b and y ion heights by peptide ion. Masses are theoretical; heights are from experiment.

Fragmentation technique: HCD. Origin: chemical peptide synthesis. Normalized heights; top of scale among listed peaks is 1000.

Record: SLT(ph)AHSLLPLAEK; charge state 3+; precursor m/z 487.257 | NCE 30
[
903.434|60 <b8>
870.529|160 <y8>
790.349|140 <b7>
670.413|80 <y6>
557.329|1000 <y5>
504.298|80 <y9++>
460.277|90 <y4>
347.193|230 <y3>
339.136|50 <b6++>
279.168|410 <y5++>
276.155|120 <y2>
201.123|170 <b2>
147.113|200 <y1>
]

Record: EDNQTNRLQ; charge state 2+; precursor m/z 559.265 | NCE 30
[
873.454|110 <y7>
858.370|110 <b7>
759.411|140 <y6>
631.352|780 <y5>
530.305|390 <y4>
416.262|140 <y3>
260.160|130 <y2>
245.077|110 <b2>
147.076|1000 <y1>
]

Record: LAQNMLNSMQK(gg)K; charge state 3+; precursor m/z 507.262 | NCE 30
[
1207.592|90 <y9>
1093.549|120 <y8>
962.509|280 <y7>
872.429|60 <b8>
849.425|1000 <y6>
785.397|70 <b7>
735.382|870 <y5>
703.848|360 <y11++>
687.337|60 <b11++>
671.354|100 <b6>
668.329|120 <y10++>
648.350|580 <y4>
604.300|110 <y9++>
558.270|650 <b5>
547.278|80 <y8++>
517.309|600 <y3>
481.758|100 <y7++>
427.230|430 <b4>
425.216|80 <y6++>
389.251|430 <y2>
368.195|110 <y5++>
324.679|70 <y4++>
313.187|170 <b3>
259.158|30 <y3++>
185.128|520 <b2>
147.113|290 <y1>
]

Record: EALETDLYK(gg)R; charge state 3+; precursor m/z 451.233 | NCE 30
[
1038.521|50 <y7>
909.479|170 <y6>
808.431|200 <y5>
693.404|320 <y4>
659.288|40 <b6>
580.320|1000 <y3>
519.764|20 <y7++>
455.243|80 <y6++>
443.214|20 <b4>
417.257|520 <y2>
347.206|80 <y4++>
314.171|40 <b3>
290.664|70 <y3++>
201.087|110 <b2>
175.119|200 <y1>
]

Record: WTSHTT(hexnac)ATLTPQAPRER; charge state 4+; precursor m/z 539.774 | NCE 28
[
853.464|180 <y7>
772.407|270 <y12++>
700.838|310 <b11++>
620.344|970 <y11++>
613.273|260 <b5>
584.825|620 <y10++>
534.301|720 <y9++>
512.225|320 <b4>
477.759|400 <y8++>
427.236|1000 <y7++>
288.134|200 <b2>
175.119|310 <y1>
]

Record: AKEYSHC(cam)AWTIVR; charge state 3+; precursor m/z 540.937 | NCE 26
[
905.466|160 <y7>
775.383|70 <y12++>
745.436|180 <y6>
716.336|60 <b6>
711.335|1000 <y11++>
674.398|260 <y5>
646.814|170 <y10++>
617.769|60 <b10++>
567.245|50 <b9++>
565.282|120 <y9++>
521.766|140 <y8++>
488.319|220 <y4>
474.206|100 <b8++>
453.237|50 <y7++>
438.687|130 <b7++>
387.271|80 <y3>
358.672|30 <b6++>
329.182|60 <b3>
274.187|30 <y2>
200.139|160 <b2>
175.119|70 <y1>
]

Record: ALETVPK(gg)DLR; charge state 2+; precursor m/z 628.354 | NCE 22
[
1071.579|110 <y8>
968.505|40 <b8>
942.537|160 <y7>
841.489|100 <y6>
742.421|1000 <y5>
645.368|20 <y4>
611.340|20 <b6>
592.835|20 <y9++>
536.293|150 <y8++>
514.287|150 <b5>
471.772|20 <y7++>
421.248|20 <y6++>
415.219|100 <b4>
371.714|70 <y5++>
314.171|70 <b3>
288.203|70 <y2>
185.128|100 <b2>
175.119|40 <y1>
]

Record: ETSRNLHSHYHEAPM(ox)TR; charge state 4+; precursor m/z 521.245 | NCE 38
[
1225.571|111 <b10>
1062.508|111 <b9>
925.449|200 <b8>
857.393|44 <y7>
838.417|244 <b7>
746.340|67 <b12++>
720.334|311 <y6>
701.358|355 <b6>
681.819|311 <b11++>
622.777|133 <y10++>
613.289|355 <b10++>
591.292|533 <y5>
588.274|289 <b5>
531.757|378 <b9++>
521.575|44 <b13+++>
520.255|1000 <y4>
497.896|178 <b12+++>
474.231|67 <b4>
463.228|156 <b8++>
454.881|156 <b11+++>
423.202|222 <y3>
419.712|67 <b7++>
276.167|244 <y2>
260.631|578 <y4++>
175.119|378 <y1>
]

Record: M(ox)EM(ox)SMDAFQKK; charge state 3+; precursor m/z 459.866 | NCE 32
[
954.471|120 <y8>
867.439|150 <y7>
757.220|110 <b6>
736.399|770 <y6>
621.372|530 <y5>
551.257|160 <y9++>
550.335|630 <y4>
511.153|350 <b4>
477.739|270 <y8++>
434.223|160 <y7++>
424.121|160 <b3>
403.266|320 <y3>
368.703|160 <y6++>
311.190|680 <y5++>
277.085|160 <b2>
275.671|260 <y4++>
275.208|340 <y2>
147.113|1000 <y1>
]

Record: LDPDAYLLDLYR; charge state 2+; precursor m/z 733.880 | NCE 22
[
1238.642|60 <y10>
1141.589|20 <y9>
1026.562|30 <y8>
955.525|60 <y7>
901.467|20 <b8>
792.461|60 <y6>
788.383|30 <b7>
679.377|60 <y5>
677.338|40 <y11++>
675.298|40 <b6>
619.824|1000 <y10++>
566.293|50 <y4>
512.235|40 <b5>
451.266|10 <y3>
338.182|10 <y2>
229.118|40 <b2>
]

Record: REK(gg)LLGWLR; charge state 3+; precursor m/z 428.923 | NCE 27
[
811.478|10 <b6>
757.472|30 <y6>
754.457|20 <b5>
644.388|310 <y5>
641.373|230 <b4>
531.304|1000 <y4>
528.289|90 <b3>
474.282|120 <y3>
377.732|40 <b5++>
322.698|40 <y5++>
321.190|60 <b4++>
288.203|70 <y2>
286.151|20 <b2>
264.648|20 <b3++>
175.119|50 <y1>
]

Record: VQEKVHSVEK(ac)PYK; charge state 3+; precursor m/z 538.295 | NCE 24
[
1029.536|30 <y8>
892.477|140 <y7>
805.445|60 <y6>
757.404|320 <y12++>
733.886|80 <b12++>
721.399|60 <b6>
706.377|120 <y5>
693.375|1000 <y11++>
628.854|110 <y10++>
603.828|80 <b10++>
577.334|30 <y4>
564.806|40 <y9++>
518.775|40 <b9++>
515.272|50 <y8++>
454.253|70 <b8++>
446.742|40 <y7++>
407.229|60 <y3>
404.719|80 <b7++>
361.203|90 <b6++>
357.177|10 <b3>
228.134|250 <b2>
147.113|50 <y1>
]

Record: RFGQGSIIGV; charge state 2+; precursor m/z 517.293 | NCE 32
[
916.500|180 <b9>
859.478|400 <b8>
746.394|1000 <b7>
730.409|10 <y8>
633.310|330 <b6>
546.278|40 <b5>
489.257|30 <b4>
317.159|40 <b6++>
288.192|110 <y3>
175.108|410 <y2>
118.086|140 <y1>
]